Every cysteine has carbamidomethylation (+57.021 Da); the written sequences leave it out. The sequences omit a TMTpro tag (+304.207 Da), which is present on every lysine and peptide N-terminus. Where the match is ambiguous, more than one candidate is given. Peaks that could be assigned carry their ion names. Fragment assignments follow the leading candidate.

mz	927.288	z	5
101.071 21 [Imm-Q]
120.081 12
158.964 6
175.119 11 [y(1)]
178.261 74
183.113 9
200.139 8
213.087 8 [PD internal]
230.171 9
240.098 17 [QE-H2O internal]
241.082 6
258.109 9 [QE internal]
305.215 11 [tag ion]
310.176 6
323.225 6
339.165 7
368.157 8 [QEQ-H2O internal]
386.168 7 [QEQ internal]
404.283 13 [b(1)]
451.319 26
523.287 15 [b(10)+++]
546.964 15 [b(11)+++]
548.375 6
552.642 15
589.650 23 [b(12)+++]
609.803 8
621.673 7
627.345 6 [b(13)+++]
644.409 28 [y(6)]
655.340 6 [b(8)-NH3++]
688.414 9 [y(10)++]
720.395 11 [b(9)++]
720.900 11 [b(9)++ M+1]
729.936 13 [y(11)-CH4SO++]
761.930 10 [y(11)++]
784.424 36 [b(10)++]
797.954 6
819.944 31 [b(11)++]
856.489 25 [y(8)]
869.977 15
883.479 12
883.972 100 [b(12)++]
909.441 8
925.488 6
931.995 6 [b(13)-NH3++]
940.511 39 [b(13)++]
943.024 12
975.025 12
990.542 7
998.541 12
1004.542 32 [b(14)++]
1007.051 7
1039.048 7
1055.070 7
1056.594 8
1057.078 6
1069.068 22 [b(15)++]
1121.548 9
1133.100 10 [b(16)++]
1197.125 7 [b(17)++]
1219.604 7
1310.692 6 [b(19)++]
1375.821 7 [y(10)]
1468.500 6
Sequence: VHEEEIRELQAQLQEQQVQVEM(ox)DM(ox)SKPDLTAALR
Confidence: 0.90
Modified residues: oxidation on M22 and oxidation on M24
Molecular formula: C184[13C]14H329N51[15N]4O67S2
Share of listed intensity explained: 62%
Cleavages seen: 16 of 33
Source protein: Desmin (Des, P31001)
Position in protein: 241-274

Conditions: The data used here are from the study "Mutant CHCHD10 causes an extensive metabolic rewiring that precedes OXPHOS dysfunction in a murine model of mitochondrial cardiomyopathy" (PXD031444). The sample material stems from Mus musculus. Sample details: material: heart. Proteolysis: trypsin. Measured on Orbitrap Fusion Lumos (HCD).